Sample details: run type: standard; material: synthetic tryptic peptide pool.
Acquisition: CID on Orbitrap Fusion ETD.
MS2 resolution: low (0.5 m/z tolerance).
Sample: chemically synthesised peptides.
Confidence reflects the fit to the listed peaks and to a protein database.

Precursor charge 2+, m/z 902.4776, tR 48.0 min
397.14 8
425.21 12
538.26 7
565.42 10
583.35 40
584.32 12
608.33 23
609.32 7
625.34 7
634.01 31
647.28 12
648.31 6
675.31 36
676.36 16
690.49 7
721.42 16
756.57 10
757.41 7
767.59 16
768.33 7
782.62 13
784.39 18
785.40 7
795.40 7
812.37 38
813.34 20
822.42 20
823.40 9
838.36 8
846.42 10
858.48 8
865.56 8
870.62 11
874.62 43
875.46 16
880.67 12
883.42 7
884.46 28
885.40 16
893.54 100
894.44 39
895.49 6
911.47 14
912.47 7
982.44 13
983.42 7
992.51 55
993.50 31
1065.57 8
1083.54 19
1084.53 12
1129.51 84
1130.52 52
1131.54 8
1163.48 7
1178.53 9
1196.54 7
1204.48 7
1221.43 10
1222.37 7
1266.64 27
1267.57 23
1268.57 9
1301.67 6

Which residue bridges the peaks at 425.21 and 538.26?
The gap comes to 113.05. The residue that fits is leucine or isoleucine (L/I), residue mass 113.08.

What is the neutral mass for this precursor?
1802.941 Da. Working: subtract the proton mass 1.00728 from the m/z, then multiply by 2.

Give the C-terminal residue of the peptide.
Arginine, R.

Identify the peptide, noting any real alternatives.
[Gln->pyro-Glu]-QEALLHHVATIANTFR
Posterior probability: 99%

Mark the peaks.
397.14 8 a4
425.21 12 b4
538.26 7 b5
565.42 10 y10(2+)
583.35 40 ?
584.32 12 ?
608.33 23 y5
609.32 7 y5 13C
625.34 7 ?
634.01 31 y11(2+)
647.28 12 a6
648.31 6 ?
675.31 36 b6
676.36 16 b6 13C
690.49 7 y12(2+)
721.42 16 y6
756.57 10 ?
757.41 7 ?
767.59 16 ?
768.33 7 ?
782.62 13 y14(2+)
784.39 18 a7
785.40 7 ?
795.40 7 b7-NH3
812.37 38 b7
813.34 20 b7 13C
822.42 20 y7
823.40 9 y7 13C
838.36 8 ?
846.42 10 ?
858.48 8 ?
865.56 8 ?
870.62 11 ?
874.62 43 ?
875.46 16 ?
880.67 12 ?
883.42 7 a8
884.46 28 ?
885.40 16 ?
893.54 100 ?
894.44 39 ?
895.49 6 ?
911.47 14 b8
912.47 7 b8 13C
982.44 13 b9
983.42 7 b9 13C
992.51 55 y9
993.50 31 y9 13C
1065.57 8 b10-H2O
1083.54 19 b10
1084.53 12 b10 13C
1129.51 84 y10
1130.52 52 y10 13C
1131.54 8 ?
1163.48 7 ?
1178.53 9 b11-H2O
1196.54 7 b11
1204.48 7 ?
1221.43 10 ?
1222.37 7 ?
1266.64 27 y11
1267.57 23 ?
1268.57 9 ?
1301.67 6 ?

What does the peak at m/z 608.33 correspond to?
Ion y5 is the peak at m/z 608.33: the last 5 residues (ANTFR), charge 1+.

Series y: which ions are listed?
y5, y6, y7, y9, y10, y11, y12 and y14.

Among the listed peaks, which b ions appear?
b4, b5, b6, b7, b8, b9, b10 and b11.